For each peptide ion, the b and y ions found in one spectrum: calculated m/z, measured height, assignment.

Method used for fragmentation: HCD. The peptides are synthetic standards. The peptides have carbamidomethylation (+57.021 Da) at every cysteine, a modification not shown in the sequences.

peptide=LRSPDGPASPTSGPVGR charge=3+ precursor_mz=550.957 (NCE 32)
175.119/30 <y1>; 214.634/53 <y4(2+)>; 232.140/56 <y2>; 243.145/18 <y5(2+)>
270.192/38 <b2>; 286.661/8 <y6(2+)>; 313.666/35 <b6(2+)>; 331.209/19 <y3>
337.185/6 <y7(2+)>; 357.224/25 <b3>; 362.193/282 <b7(2+)>; 385.711/624 <y8(2+)>
397.711/172 <b8(2+)>; 428.262/206 <y4>; 441.227/152 <b9(2+)>; 485.283/335 <y5>
489.754/24 <b10(2+)>; 540.278/10 <b11(2+)>; 569.304/229 <b5>; 572.315/689 <y6>
626.326/579 <b6>; 673.363/517 <y7>; 723.378/50 <b7>; 770.416/1000 <y8>
794.416/406 <b8>; 857.448/193 <y9>; 881.448/586 <b9>; 928.485/59 <y10>

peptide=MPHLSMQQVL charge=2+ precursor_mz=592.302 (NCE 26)
132.102/182 <y1>; 231.170/221 <y2>; 359.229/31 <y3>; 366.159/22 <b3>
413.191/186 <b7(2+)>; 477.220/793 <b8(2+)>; 479.243/65 <b4>; 526.754/201 <b9(2+)>
566.276/50 <b5>; 697.316/74 <b6>; 825.375/311 <b7>; 953.433/1000 <b8>
955.503/69 <y8>; 1052.502/165 <b9>

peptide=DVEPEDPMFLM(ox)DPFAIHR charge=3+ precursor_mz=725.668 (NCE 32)
175.119/174 <y1>; 215.103/747 <b2>; 248.653/7 <y4(2+)>; 312.178/291 <y2>
344.145/111 <b3>; 370.714/201 <y6(2+)>; 425.262/147 <y3>; 428.227/33 <y7(2+)>
496.299/144 <y4>; 501.745/48 <y8(2+)>; 558.287/51 <y9(2+)>; 631.821/103 <y10(2+)>
643.367/90 <y5>; 697.341/47 <y11(2+)>; 740.420/1000 <y6>; 745.868/590 <y12(2+)>
803.381/109 <y13(2+)>; 855.447/251 <y7>; 867.903/30 <y14(2+)>; 916.429/290 <y15(2+)>
980.950/9 <y16(2+)>; 1002.483/220 <y8>; 1060.429/8 <b9>; 1115.567/170 <y9>
1262.635/122 <y10>; 1393.676/19 <y11>; 1490.728/71 <y12>; 1605.755/15 <y13>
1734.798/9 <y14>

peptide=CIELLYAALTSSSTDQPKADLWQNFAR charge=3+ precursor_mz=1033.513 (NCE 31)
175.119/141 <y1>; 246.156/39 <y2>; 274.122/528 <b2>; 393.224/46 <y3>
403.165/1000 <b3>; 507.267/109 <y4>; 516.249/568 <b4>; 629.333/149 <b5>
635.326/104 <y5>; 673.354/95 <y11(2+)>; 792.396/95 <b6>; 821.405/148 <y6>
845.421/84 <y14(2+)>; 863.433/65 <b7>; 888.937/60 <y15(2+)>; 932.453/158 <y16(2+)>
934.470/310 <b8>; 934.489/310 <y7>; 975.969/243 <y17(2+)>; 1026.493/435 <y18(2+)>
1049.516/149 <y8>; 1083.025/373 <b20(2+)>; 1083.035/373 <y19(2+)>; 1118.553/537 <y20(2+)>
1120.553/156 <y9>; 1154.072/612 <y21(2+)>; 1235.604/825 <y22(2+)>; 1235.634/825 <b11>
1248.648/39 <y10>; 1292.146/293 <y23(2+)>; 1345.701/490 <y11>; 1348.688/134 <y24(2+)>
1413.209/115 <y25(2+)>; 1473.760/176 <y12>; 1588.787/59 <y13>

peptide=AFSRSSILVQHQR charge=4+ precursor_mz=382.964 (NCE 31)
175.119/277 <y1>; 219.113/54 <b2>; 220.622/134 <y3(2+)>; 284.651/30 <y4(2+)>
303.178/312 <y2>; 334.185/118 <y5(2+)>; 390.727/74 <y6(2+)>; 437.581/272 <y11(3+)>
440.236/718 <y3>; 486.604/103 <y12(3+)>; 568.295/1000 <y4>; 636.310/58 <b6>
667.363/563 <y5>; 780.448/126 <y6>

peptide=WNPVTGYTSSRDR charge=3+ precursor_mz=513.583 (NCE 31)
175.119/59 <y1>; 290.146/1 <y2>; 301.130/59 <b2>; 361.183/2 <y6(2+)>
442.715/11 <y7(2+)>; 471.225/60 <y8(2+)>; 521.749/215 <y9(2+)>; 571.283/119 <y10(2+)>
598.298/7 <b5>; 619.810/1000 <y11(2+)>; 620.311/589 <y5>; 676.831/120 <y12(2+)>
682.815/12 <b12(2+)>; 721.359/9 <y6>; 941.444/7 <y8>; 1042.491/13 <y9>

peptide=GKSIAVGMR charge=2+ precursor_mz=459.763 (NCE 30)
175.119/180 <y1>; 186.124/599 <b2>; 273.156/99 <b3>; 363.181/108 <y3>
386.240/37 <b4>; 431.252/48 <y8(2+)>; 462.249/147 <y4>; 533.286/517 <y5>
646.370/398 <y6>; 733.403/1000 <y7>

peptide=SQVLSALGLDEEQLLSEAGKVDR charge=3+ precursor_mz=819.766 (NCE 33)
175.119/224 <y1>; 216.098/1000 <b2>; 290.146/51 <y2>; 315.166/433 <b3>
389.214/108 <y3>; 428.250/58 <b4>; 515.282/56 <b5>; 517.309/67 <y4>
574.331/135 <y5>; 645.368/106 <y6>; 699.404/215 <b7>; 737.381/74 <y13(2+)>
774.410/145 <y7>; 794.894/74 <y14(2+)>; 861.442/344 <y8>; 879.947/262 <y16(2+)>
936.489/181 <y17(2+)>; 974.527/304 <y9>; 1015.524/217 <y19(2+)>; 1072.066/94 <y20(2+)>
1087.611/211 <y10>; 1215.669/133 <y11>; 1344.712/103 <y12>; 1473.754/86 <y13>
1588.781/77 <y14>

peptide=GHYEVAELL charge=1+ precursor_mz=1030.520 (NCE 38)
195.088/1000 <b2>; 358.151/611 <b3>; 487.194/515 <b4>; 586.262/100 <b5>
657.299/81 <b6>

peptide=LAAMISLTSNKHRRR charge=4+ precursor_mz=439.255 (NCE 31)
175.119/152 <y1>; 185.128/168 <b2>; 256.166/80 <b3>; 312.694/9 <y4(2+)>
318.522/4 <y7(3+)>; 331.220/6 <y2>; 352.204/24 <y8(3+)>; 376.741/8 <y5(2+)>
387.206/35 <b4>; 389.899/22 <y9(3+)>; 418.909/45 <y10(3+)>; 433.763/13 <y6(2+)>
456.604/76 <y11(3+)>; 477.279/113 <y7(2+)>; 500.284/83 <y12(3+)>; 500.290/83 <b5>
523.963/61 <y13(3+)>; 527.300/6 <b14(3+)>; 527.802/357 <y8(2+)>; 547.642/33 <y14(3+)>
584.344/217 <y9(2+)>; 587.322/8 <b6>; 627.861/1000 <y10(2+)>; 684.403/452 <y11(2+)>
749.923/95 <y12(2+)>; 785.441/12 <y13(2+)>; 790.446/3 <b14(2+)>

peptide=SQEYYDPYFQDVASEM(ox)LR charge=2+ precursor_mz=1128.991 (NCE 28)
175.119/84 <y1>; 216.098/419 <b2>; 288.203/39 <y2>; 345.140/697 <b3>
435.238/108 <y3>; 508.204/406 <b4>; 564.281/63 <y4>; 651.313/280 <y5>
671.267/147 <b5>; 722.350/337 <y6>; 736.348/296 <y12(2+)>; 786.294/274 <b6>
793.861/32 <y13(2+)>; 821.419/143 <y7>; 936.445/258 <y8>; 1021.446/39 <y16(2+)>
1046.410/109 <b8>; 1064.504/307 <y9>; 1193.479/33 <b9>; 1211.573/309 <y10>
1374.636/89 <y11>; 1471.689/1000 <y12>; 1535.633/28 <b12>; 1586.716/289 <y13>
1749.779/81 <y14>

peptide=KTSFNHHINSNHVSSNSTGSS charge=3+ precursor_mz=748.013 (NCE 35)
106.050/507 <y1>; 193.082/782 <y2>; 426.709/276 <b7(2+)>; 483.251/165 <b8(2+)>
709.340/1000 <b12(2+)>; 715.352/408 <b6>; 758.874/707 <b13(2+)>; 802.390/196 <b14(2+)>
902.927/685 <b16(2+)>; 946.443/371 <b17(2+)>; 1025.478/190 <b19(2+)>

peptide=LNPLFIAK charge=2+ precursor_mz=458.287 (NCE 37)
147.113/516 <y1>; 218.150/998 <y2>; 228.134/597 <b2>; 325.187/166 <b3>
331.234/619 <y3>; 344.723/296 <y6(2+)>; 478.302/1000 <y4>; 585.340/18 <b5>
591.386/431 <y5>; 688.439/826 <y6>; 802.482/48 <y7>

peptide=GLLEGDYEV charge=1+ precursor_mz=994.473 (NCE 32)
171.113/541 <b2>; 247.129/250 <y2>; 284.197/1000 <b3>; 413.239/368 <b4>
585.288/277 <b6>; 748.351/228 <b7>; 824.367/135 <y7>